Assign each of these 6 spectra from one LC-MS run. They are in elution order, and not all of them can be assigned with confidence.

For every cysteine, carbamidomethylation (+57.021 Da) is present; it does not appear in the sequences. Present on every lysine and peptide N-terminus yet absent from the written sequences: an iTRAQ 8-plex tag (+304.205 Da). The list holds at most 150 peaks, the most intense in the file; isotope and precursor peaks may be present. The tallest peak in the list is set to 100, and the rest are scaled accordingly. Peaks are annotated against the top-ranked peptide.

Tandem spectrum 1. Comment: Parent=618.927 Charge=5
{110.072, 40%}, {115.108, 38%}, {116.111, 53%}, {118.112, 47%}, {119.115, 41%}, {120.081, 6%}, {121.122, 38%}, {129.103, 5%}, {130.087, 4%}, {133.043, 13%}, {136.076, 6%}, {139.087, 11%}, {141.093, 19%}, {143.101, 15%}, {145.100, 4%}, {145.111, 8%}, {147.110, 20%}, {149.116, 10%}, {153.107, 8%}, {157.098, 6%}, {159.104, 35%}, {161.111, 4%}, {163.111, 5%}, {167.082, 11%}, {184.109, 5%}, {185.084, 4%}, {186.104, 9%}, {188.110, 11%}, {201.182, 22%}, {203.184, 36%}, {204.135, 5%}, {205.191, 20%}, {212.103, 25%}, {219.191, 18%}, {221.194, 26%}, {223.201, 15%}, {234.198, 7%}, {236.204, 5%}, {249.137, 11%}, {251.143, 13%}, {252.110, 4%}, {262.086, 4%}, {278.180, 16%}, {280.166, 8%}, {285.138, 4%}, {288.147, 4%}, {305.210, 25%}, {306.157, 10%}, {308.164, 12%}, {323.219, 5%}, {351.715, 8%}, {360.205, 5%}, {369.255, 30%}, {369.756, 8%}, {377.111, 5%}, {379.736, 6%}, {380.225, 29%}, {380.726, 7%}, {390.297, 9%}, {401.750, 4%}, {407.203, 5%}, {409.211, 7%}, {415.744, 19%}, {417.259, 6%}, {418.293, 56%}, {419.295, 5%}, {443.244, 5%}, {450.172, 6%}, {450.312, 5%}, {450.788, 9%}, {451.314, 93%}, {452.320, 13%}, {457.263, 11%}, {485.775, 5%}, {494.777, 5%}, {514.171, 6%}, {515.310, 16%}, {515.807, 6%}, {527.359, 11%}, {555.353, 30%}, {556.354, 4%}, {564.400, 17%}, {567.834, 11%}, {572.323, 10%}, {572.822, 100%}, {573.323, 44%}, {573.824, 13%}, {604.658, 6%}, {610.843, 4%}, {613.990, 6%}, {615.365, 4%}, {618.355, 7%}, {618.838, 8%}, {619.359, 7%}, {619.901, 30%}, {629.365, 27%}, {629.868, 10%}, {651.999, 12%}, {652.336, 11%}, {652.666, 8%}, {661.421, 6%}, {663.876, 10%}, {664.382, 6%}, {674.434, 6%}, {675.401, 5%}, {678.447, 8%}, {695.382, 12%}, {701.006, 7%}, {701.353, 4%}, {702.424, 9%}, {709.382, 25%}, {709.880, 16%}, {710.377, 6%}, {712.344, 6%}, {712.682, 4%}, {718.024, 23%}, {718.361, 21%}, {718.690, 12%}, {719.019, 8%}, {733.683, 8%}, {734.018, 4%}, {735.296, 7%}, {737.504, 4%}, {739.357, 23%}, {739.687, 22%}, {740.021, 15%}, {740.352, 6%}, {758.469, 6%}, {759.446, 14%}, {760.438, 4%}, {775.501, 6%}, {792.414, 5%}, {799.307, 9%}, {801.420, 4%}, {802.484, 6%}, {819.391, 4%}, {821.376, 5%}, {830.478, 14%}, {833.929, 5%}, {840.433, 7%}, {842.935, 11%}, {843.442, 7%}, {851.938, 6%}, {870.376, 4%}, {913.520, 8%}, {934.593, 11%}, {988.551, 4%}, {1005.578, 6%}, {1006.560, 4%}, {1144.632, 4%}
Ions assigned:
m/z 451.314: y1
m/z 564.400: y2
m/z 678.447: y3
m/z 775.501: y4
m/z 737.504: b1
m/z 369.255: b1^2
m/z 450.788: b2^2
m/z 515.310: b3^2
m/z 1144.632: b4
m/z 572.822: b4^2
m/z 629.365: b5^2
m/z 709.382: b6^2
m/z 801.420: b8^2
m/z 851.938: b9^2
m/z 613.990: b10^3
m/z 651.999: b11^3
m/z 701.006: b12^3
m/z 739.357: b13^3
m/z 661.421: y3-17
m/z 758.469: y4-17
m/z 379.736: y4-17^2
m/z 792.414: b8-18^2
m/z 842.935: b9-18^2
m/z 377.111: NM[Oxidation]D internal
m/z 514.171: HNM[Oxidation]D internal
m/z 110.072: Imm-H
m/z 133.043: Imm-C(cam)
m/z 136.076: Imm-Y
m/z 305.210: cleaved tag
m/z 115.108: reporter ion
m/z 116.111: reporter ion
m/z 118.112: reporter ion
m/z 119.115: reporter ion
m/z 121.122: reporter ion
m/z 369.756: b1^2 iso1
m/z 452.320: y1 iso1
m/z 515.807: b3^2 iso1
m/z 573.323: b4^2 iso1
m/z 573.824: b4^2 iso2
m/z 629.868: b5^2 iso1
m/z 652.336: b11^3 iso1
m/z 652.666: b11^3 iso2
m/z 709.880: b6^2 iso1
m/z 710.377: b6^2 iso2
m/z 739.687: b13^3 iso1
m/z 740.021: b13^3 iso2
m/z 740.352: b13^3 iso3
m/z 843.442: b9-18^2 iso1
Assignment: KYEDICPSTHNM[Oxidation]DVPNIK at M+1
Estimated confidence: moderate
Other possibilities: KYEDICP[Oxidation]STHNMDVPNIK at M+1 [very weak]; KYEDICPSTHN[Deamidated]M[Oxidation]DVPNIK [very weak]

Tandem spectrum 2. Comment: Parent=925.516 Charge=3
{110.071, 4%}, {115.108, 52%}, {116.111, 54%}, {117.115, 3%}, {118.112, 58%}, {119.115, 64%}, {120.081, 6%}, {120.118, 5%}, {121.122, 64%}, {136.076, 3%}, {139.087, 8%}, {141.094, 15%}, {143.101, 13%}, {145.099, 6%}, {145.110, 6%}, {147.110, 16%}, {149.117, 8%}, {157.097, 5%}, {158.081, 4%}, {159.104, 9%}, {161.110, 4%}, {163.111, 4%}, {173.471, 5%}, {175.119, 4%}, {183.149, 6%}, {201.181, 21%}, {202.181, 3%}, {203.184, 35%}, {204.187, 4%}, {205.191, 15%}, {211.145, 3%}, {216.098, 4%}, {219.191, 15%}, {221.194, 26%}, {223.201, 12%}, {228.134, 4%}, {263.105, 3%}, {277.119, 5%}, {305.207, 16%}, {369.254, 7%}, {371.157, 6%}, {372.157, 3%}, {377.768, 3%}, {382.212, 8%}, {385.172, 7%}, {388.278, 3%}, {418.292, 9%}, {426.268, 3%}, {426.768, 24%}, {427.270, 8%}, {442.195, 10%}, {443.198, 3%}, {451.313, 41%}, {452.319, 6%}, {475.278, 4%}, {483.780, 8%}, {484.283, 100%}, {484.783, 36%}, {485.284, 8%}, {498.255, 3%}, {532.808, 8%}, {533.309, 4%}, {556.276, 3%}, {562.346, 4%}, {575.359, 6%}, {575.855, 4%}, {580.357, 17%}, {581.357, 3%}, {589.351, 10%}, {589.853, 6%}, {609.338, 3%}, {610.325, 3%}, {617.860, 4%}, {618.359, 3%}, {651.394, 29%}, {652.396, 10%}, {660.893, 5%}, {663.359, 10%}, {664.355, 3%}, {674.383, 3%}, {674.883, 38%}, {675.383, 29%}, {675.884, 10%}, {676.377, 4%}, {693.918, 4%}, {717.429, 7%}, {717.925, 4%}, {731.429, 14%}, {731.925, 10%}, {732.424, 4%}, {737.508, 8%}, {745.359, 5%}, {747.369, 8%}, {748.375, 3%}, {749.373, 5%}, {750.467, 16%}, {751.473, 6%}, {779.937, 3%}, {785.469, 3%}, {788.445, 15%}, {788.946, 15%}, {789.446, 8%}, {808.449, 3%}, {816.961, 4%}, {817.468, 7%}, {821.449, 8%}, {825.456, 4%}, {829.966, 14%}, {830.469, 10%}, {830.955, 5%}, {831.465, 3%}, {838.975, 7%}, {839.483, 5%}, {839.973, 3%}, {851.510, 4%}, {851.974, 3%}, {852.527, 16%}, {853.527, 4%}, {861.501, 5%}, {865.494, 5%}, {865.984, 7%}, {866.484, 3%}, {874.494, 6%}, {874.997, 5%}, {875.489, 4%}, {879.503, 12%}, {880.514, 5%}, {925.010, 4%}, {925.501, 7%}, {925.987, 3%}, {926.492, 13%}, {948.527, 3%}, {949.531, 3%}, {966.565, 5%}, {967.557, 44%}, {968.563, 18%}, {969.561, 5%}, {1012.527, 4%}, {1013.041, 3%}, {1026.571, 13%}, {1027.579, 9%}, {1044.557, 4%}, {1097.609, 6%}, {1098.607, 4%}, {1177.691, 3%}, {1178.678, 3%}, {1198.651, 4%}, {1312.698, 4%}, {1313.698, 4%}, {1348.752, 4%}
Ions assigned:
m/z 451.313: y1
m/z 580.357: y2
m/z 651.394: y3
m/z 750.467: y4
m/z 879.503: y5
m/z 1026.571: y6
m/z 1097.609: y7
m/z 1198.651: y8
m/z 1312.698: y9
m/z 737.508: b1
m/z 369.254: b1^2
m/z 852.527: b2
m/z 426.768: b2^2
m/z 967.557: b3
m/z 484.283: b3^2
m/z 532.808: b4^2
m/z 1177.691: b5
m/z 589.351: b5^2
m/z 617.860: b6^2
m/z 1348.752: b7
m/z 674.883: b7^2
m/z 731.429: b8^2
m/z 788.445: b9^2
m/z 838.975: b10^2
m/z 874.494: b11^2
m/z 1012.527: b13^2
m/z 562.346: y2-18
m/z 861.501: y5-18
m/z 475.278: b3-18^2
m/z 779.937: b9-17^2
m/z 829.966: b10-18^2
m/z 865.494: b11-18^2
m/z 865.984: b11-17^2
m/z 216.098: NT internal
m/z 228.134: NL internal
m/z 115.108: reporter ion
m/z 116.111: reporter ion
m/z 117.115: reporter ion
m/z 118.112: reporter ion
m/z 119.115: reporter ion
m/z 120.118: reporter ion
m/z 121.122: reporter ion
m/z 427.270: b2^2 iso1
m/z 452.319: y1 iso1
m/z 484.783: b3^2 iso1
m/z 485.284: b3^2 iso2
m/z 533.309: b4^2 iso1
m/z 581.357: y2 iso1
m/z 589.853: b5^2 iso1
m/z 618.359: b6^2 iso1
m/z 652.396: y3 iso1
m/z 675.383: b7^2 iso1
m/z 675.884: b7^2 iso2
m/z 731.925: b8^2 iso1
m/z 732.424: b8^2 iso2
m/z 751.473: y4 iso1
m/z 788.946: b9^2 iso1
m/z 789.446: b9^2 iso2
m/z 830.469: b10-18^2 iso1
m/z 839.483: b10^2 iso1
m/z 853.527: b2 iso1
m/z 866.484: b11-17^2 iso1
m/z 874.997: b11^2 iso1
m/z 968.563: b3 iso1
m/z 969.561: b3 iso2
m/z 1027.579: y6 iso1
m/z 1098.607: y7 iso1
m/z 1313.698: y9 iso1
Assignment: KDDPIGNLNTAFEVAEK at M+1
Estimated confidence: very strong
Molecular formula: C102[13C]21H201N30[15N]3O38
Monoisotopic mass: 2772.5426 Da
Intensity explained: 66%
Bond coverage: 16 of 16

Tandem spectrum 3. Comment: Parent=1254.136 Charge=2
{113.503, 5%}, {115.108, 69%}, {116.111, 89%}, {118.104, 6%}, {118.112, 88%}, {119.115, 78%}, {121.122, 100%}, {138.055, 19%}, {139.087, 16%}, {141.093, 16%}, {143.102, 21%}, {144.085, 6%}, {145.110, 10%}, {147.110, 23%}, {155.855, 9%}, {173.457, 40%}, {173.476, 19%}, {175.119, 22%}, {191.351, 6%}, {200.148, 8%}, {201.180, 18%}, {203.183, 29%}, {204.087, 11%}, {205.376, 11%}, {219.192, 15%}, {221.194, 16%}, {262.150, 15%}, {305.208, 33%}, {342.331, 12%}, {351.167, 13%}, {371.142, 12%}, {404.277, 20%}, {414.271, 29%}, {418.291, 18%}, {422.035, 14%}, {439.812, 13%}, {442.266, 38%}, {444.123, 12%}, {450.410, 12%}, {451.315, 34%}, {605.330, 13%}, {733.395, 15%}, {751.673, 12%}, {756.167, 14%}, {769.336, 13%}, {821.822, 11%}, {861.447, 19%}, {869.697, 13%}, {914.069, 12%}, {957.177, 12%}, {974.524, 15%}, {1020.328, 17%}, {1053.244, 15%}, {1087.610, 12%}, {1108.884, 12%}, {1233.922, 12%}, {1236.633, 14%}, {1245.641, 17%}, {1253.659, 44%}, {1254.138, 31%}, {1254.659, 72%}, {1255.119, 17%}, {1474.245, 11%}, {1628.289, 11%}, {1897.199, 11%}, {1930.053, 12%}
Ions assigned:
m/z 175.119: y1
m/z 262.150: y2
m/z 442.266: b1
m/z 605.330: b2
m/z 733.395: b3
m/z 861.447: b4
m/z 974.524: b5
m/z 1087.610: b6
m/z 414.271: a1
m/z 305.208: cleaved tag
m/z 115.108: reporter ion
m/z 116.111: reporter ion
m/z 118.104: reporter ion
m/z 118.112: reporter ion
m/z 119.115: reporter ion
m/z 121.122: reporter ion
Assignment: HYQQLLQSLEQGEQEESR at M+1
Estimated confidence: strong
Molecular formula: C99[13C]7H168N31[15N]O38
Monoisotopic mass: 2505.2402 Da
Intensity explained: 43%
Bond coverage: 8 of 17

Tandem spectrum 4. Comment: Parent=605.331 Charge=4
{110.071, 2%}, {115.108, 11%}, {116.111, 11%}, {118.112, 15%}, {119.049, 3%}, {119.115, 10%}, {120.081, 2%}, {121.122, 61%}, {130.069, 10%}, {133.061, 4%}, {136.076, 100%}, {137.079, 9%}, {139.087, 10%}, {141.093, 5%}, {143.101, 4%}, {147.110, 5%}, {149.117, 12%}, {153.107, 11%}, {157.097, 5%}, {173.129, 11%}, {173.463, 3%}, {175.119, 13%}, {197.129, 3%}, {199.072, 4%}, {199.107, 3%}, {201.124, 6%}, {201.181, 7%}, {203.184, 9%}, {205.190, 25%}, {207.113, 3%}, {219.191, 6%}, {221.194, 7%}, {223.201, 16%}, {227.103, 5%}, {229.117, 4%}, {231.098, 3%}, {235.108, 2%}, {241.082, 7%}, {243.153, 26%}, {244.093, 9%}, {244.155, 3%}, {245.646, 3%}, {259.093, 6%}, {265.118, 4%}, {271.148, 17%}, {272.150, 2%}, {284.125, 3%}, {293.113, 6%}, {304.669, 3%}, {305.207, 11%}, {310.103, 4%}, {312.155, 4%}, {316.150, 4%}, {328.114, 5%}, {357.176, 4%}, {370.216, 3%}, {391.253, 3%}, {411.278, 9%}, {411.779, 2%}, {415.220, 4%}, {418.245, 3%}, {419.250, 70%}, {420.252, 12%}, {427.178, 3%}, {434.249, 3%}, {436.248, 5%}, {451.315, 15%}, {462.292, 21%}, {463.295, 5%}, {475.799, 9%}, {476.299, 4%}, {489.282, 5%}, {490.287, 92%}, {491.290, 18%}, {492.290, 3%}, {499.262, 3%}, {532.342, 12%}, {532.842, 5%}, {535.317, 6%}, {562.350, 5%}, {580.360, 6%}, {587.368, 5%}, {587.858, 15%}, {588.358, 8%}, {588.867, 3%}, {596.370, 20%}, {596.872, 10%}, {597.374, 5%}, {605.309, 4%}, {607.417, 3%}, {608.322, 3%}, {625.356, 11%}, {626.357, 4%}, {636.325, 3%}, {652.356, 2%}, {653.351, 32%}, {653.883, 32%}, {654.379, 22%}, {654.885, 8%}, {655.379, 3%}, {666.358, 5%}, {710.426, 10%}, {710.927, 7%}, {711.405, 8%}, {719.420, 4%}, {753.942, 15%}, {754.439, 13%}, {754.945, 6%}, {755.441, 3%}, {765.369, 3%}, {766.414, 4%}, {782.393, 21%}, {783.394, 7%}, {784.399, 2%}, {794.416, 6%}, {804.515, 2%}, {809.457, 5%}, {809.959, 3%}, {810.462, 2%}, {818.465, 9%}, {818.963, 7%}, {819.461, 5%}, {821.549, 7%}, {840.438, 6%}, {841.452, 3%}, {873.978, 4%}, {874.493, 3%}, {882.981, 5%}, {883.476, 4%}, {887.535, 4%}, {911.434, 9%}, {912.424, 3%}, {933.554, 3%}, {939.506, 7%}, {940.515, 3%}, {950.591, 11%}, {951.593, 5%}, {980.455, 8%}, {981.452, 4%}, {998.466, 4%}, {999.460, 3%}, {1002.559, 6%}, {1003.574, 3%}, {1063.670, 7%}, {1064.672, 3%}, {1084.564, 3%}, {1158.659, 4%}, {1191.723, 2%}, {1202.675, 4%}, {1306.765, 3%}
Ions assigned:
m/z 175.119: y1
m/z 607.417: y2
m/z 821.549: y4
m/z 411.278: y4^2
m/z 950.591: y5
m/z 475.799: y5^2
m/z 1063.670: y6
m/z 532.342: y6^2
m/z 1191.723: y7
m/z 596.370: y7^2
m/z 1306.765: y8
m/z 653.883: y8^2
m/z 710.426: y9^2
m/z 753.942: y10^2
m/z 818.465: y11^2
m/z 882.981: y12^2
m/z 419.250: b1
m/z 490.287: b2
m/z 653.351: b3
m/z 782.393: b4
m/z 911.434: b5
m/z 998.466: b6
m/z 804.515: y4-17
m/z 933.554: y5-17
m/z 587.368: y7-18^2
m/z 587.858: y7-17^2
m/z 809.457: y11-18^2
m/z 873.978: y12-18^2
m/z 636.325: b3-17
m/z 765.369: b4-17
m/z 980.455: b6-18
m/z 391.253: a1
m/z 462.292: a2
m/z 625.356: a3
m/z 173.129: SL-28 internal
m/z 201.124: SL internal
m/z 207.113: AY-28 internal
m/z 229.117: LD internal
m/z 231.098: ET internal
m/z 235.108: AY internal
m/z 241.082: EE-18 internal
m/z 244.093: DQ internal
m/z 259.093: EE internal
m/z 265.118: YE-28 internal
m/z 293.113: YE internal
m/z 316.150: SLD internal
m/z 357.176: LDQ internal
m/z 136.076: Imm-Y
m/z 115.108: reporter ion
m/z 116.111: reporter ion
m/z 118.112: reporter ion
m/z 119.115: reporter ion
m/z 121.122: reporter ion
m/z 137.079: Imm-Y iso1
m/z 411.779: y4^2 iso1
m/z 420.252: b1 iso1
m/z 463.295: a2 iso1
m/z 476.299: y5^2 iso1
m/z 491.290: b2 iso1
m/z 492.290: b2 iso2
m/z 532.842: y6^2 iso1
m/z 588.358: y7-17^2 iso1
m/z 596.872: y7^2 iso1
m/z 597.374: y7^2 iso2
m/z 626.357: a3 iso1
m/z 710.927: y9^2 iso1
m/z 754.439: y10^2 iso1
m/z 754.945: y10^2 iso2
m/z 755.441: y10^2 iso3
m/z 783.394: b4 iso1
m/z 784.399: b4 iso2
m/z 809.959: y11-18^2 iso1
m/z 810.462: y11-18^2 iso2
m/z 818.963: y11^2 iso1
m/z 819.461: y11^2 iso2
m/z 883.476: y12^2 iso1
m/z 951.593: y5 iso1
m/z 981.452: b6-18 iso1
m/z 1064.672: y6 iso1
Assignment: NAYEESLDQLETLKR at M+1
Estimated confidence: very strong
Molecular formula: C91[13C]14H173N27[15N]2O35
Monoisotopic mass: 2416.3059 Da
Intensity explained: 68%
Bond coverage: 13 of 14

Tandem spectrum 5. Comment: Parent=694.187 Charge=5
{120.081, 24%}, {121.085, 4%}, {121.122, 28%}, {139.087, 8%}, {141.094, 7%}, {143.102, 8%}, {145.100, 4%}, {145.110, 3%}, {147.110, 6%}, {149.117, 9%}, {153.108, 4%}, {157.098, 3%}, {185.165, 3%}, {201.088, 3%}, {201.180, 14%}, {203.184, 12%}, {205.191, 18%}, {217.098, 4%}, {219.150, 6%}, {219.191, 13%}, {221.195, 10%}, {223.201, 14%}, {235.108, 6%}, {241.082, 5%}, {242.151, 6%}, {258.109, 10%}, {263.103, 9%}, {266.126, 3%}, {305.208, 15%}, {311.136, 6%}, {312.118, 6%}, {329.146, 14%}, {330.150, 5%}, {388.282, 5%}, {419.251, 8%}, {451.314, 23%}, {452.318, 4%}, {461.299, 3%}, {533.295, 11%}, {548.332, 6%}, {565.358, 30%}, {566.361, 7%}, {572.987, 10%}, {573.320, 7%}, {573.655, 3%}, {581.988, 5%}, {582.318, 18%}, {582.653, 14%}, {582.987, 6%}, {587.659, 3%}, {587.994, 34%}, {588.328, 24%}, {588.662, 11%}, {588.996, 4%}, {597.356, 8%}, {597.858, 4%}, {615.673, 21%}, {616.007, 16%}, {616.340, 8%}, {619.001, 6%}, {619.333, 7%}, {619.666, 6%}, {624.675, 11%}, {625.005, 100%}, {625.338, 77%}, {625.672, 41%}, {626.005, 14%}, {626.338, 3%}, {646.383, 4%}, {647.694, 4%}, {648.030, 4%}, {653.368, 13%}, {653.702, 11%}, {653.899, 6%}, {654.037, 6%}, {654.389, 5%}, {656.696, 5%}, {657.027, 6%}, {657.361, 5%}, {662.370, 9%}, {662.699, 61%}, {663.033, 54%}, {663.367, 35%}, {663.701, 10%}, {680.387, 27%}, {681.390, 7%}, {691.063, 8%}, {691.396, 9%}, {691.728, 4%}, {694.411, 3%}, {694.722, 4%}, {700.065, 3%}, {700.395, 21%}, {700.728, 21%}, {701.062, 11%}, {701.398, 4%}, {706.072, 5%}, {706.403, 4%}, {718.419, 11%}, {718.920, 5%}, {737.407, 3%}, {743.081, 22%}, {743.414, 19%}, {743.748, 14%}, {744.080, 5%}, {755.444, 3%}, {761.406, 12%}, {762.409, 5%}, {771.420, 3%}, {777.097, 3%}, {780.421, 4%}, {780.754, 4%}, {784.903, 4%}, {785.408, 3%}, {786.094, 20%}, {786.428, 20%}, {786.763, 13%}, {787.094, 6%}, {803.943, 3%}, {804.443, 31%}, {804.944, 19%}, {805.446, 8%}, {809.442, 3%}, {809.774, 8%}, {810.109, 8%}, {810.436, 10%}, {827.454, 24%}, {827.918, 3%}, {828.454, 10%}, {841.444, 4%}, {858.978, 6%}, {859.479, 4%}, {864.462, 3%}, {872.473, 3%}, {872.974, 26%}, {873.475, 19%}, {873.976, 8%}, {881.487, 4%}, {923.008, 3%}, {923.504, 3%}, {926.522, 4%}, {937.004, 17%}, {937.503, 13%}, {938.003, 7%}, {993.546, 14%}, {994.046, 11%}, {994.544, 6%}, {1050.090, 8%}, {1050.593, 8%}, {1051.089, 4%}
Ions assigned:
m/z 451.314: y1
m/z 565.358: y2
m/z 680.387: y3
m/z 827.454: y4
m/z 926.522: y5
m/z 419.251: b1
m/z 533.295: b2
m/z 646.383: b3
m/z 761.406: b4
m/z 597.356: b5^2
m/z 653.899: b6^2
m/z 718.419: b7^2
m/z 804.443: b9^2
m/z 872.974: b10^2
m/z 582.318: b10^3
m/z 937.004: b11^2
m/z 625.005: b11^3
m/z 993.546: b12^2
m/z 662.699: b12^3
m/z 1050.090: b13^2
m/z 700.395: b13^3
m/z 743.081: b14^3
m/z 786.094: b15^3
m/z 809.774: b16^3
m/z 548.332: y2-17
m/z 662.370: y3-18
m/z 809.442: y4-18
m/z 201.088: EA internal
m/z 235.108: FD-28 internal
m/z 242.151: QL internal
m/z 258.109: QE internal
m/z 263.103: FD internal
m/z 266.126: HQ internal
m/z 311.136: QEA-18 internal
m/z 329.146: QEA internal
m/z 121.122: reporter ion
m/z 330.150: QEA internal iso1
m/z 452.318: y1 iso1
m/z 566.361: y2 iso1
m/z 582.653: b10^3 iso1
m/z 582.987: b10^3 iso2
m/z 597.858: b5^2 iso1
m/z 625.338: b11^3 iso1
m/z 625.672: b11^3 iso2
m/z 626.005: b11^3 iso3
m/z 663.033: b12^3 iso1
m/z 663.367: b12^3 iso2
m/z 663.701: b12^3 iso3
m/z 681.390: y3 iso1
m/z 700.728: b13^3 iso1
m/z 701.062: b13^3 iso2
m/z 701.398: b13^3 iso3
m/z 718.920: b7^2 iso1
m/z 743.414: b14^3 iso1
m/z 743.748: b14^3 iso2
m/z 744.080: b14^3 iso3
m/z 762.409: b4 iso1
m/z 786.428: b15^3 iso1
m/z 786.763: b15^3 iso2
m/z 787.094: b15^3 iso3
m/z 804.944: b9^2 iso1
m/z 805.446: b9^2 iso2
m/z 810.109: b16^3 iso1
m/z 810.436: b16^3 iso2
m/z 828.454: y4 iso1
m/z 873.475: b10^2 iso1
m/z 873.976: b10^2 iso2
m/z 937.503: b11^2 iso1
m/z 938.003: b11^2 iso2
m/z 994.046: b12^2 iso1
m/z 994.544: b12^2 iso2
m/z 1050.593: b13^2 iso1
m/z 1051.089: b13^2 iso2
Assignment: NNIDKLEGDHQLIQEALVFDNK at M+1
Estimated confidence: very strong
Molecular formula: C132[13C]21H249N40[15N]3O47
Monoisotopic mass: 3464.9032 Da
Intensity explained: 68%
Bond coverage: 20 of 21
Organism: Sus scrofa

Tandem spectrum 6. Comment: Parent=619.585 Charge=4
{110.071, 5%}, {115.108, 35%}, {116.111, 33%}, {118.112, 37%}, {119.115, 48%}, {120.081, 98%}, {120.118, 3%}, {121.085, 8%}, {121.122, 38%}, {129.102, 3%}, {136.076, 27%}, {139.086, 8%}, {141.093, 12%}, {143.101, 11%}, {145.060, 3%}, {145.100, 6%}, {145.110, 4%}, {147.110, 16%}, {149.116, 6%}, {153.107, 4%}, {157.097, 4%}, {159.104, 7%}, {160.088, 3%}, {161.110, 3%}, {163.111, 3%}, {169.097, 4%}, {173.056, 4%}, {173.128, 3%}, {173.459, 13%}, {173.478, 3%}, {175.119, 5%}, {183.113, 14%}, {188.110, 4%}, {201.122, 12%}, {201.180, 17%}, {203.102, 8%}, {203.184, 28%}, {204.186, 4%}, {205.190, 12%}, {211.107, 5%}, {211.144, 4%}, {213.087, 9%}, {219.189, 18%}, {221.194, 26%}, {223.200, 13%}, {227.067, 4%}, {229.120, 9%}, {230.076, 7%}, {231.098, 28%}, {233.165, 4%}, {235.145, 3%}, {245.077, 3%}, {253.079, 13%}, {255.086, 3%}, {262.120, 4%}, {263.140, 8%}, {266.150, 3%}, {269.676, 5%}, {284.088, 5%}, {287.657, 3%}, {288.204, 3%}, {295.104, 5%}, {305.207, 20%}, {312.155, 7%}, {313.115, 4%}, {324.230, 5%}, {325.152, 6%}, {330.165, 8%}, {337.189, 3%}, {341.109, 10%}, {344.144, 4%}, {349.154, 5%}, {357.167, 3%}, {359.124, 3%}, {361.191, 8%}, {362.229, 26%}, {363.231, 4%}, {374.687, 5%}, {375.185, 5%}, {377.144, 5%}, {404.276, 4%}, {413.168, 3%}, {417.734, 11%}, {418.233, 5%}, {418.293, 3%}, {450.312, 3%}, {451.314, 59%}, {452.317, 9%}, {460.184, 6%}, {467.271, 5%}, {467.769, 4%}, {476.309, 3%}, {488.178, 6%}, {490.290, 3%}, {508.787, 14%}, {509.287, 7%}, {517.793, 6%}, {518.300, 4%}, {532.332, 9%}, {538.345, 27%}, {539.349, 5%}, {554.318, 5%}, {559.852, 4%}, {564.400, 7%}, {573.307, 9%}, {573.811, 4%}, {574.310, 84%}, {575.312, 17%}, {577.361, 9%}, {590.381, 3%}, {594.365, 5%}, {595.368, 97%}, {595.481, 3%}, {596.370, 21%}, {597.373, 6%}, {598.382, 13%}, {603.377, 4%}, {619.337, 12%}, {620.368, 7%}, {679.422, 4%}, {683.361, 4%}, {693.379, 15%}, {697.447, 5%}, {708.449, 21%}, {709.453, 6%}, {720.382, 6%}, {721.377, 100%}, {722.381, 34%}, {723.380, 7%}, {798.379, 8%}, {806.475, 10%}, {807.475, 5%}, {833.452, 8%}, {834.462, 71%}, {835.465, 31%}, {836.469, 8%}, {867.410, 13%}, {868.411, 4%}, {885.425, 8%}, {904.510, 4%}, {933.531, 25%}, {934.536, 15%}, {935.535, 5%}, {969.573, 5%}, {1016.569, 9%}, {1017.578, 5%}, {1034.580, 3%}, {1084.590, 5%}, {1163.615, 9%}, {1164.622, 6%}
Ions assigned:
m/z 451.314: y1
m/z 538.345: y2
m/z 269.676: y2^2
m/z 595.368: y3
m/z 708.449: y4
m/z 969.573: y7
m/z 1084.590: y8
m/z 362.229: b1
m/z 574.310: b3
m/z 721.377: b4
m/z 834.462: b5
m/z 933.531: b6
m/z 1034.580: b7
m/z 1163.615: b8
m/z 577.361: y3-18
m/z 1016.569: b7-18
m/z 693.379: a4
m/z 145.060: GS internal
m/z 173.056: N[Deamidated]G internal
m/z 173.128: VT-28 internal
m/z 183.113: VT-18 internal
m/z 201.122: VT internal
m/z 203.102: TE-28 internal
m/z 213.087: PD internal
m/z 227.067: EN[Deamidated]-18 internal
m/z 230.076: N[Deamidated]GG internal
m/z 231.098: TE internal
m/z 245.077: EN[Deamidated] internal
m/z 312.155: VTE-18 internal
m/z 330.165: VTE internal
m/z 344.144: VEN[Deamidated] internal
m/z 377.144: N[Deamidated]GGF internal
m/z 115.108: reporter ion
m/z 116.111: reporter ion
m/z 118.112: reporter ion
m/z 119.115: reporter ion
m/z 120.118: reporter ion
m/z 121.122: reporter ion
m/z 363.231: b1 iso1
m/z 452.317: y1 iso1
m/z 539.349: y2 iso1
m/z 575.312: b3 iso1
m/z 596.370: y3 iso1
m/z 597.373: y3 iso2
m/z 709.453: y4 iso1
m/z 722.381: b4 iso1
m/z 723.380: b4 iso2
m/z 835.465: b5 iso1
m/z 836.469: b5 iso2
m/z 934.536: b6 iso1
m/z 935.535: b6 iso2
m/z 1017.578: b7-18 iso1
m/z 1164.622: b8 iso1
Assignment: GPDFLVTEVEN[Deamidated]GGFLGSK
Estimated confidence: strong
Molecular formula: C98[13C]14H175N25[15N]2O35
Monoisotopic mass: 2474.3154 Da
Intensity explained: 58%
Bond coverage: 13 of 17
Organism: Sus scrofa

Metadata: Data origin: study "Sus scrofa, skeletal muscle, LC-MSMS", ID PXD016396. Sample organism: Sus scrofa domesticus. Recorded for this sample: run type: fraction series; strain: Duroc x Landrace x Large White crossbred; material: longissimus dorsi skeletal muscle; multiplexed diets: control (1.31% lysine), lysine deficiency (0.83% lysine), lysine rescue, pooled reference; fraction: 12. Digestion enzyme: trypsin. MS/MS on Orbitrap Fusion, fragmentation by HCD.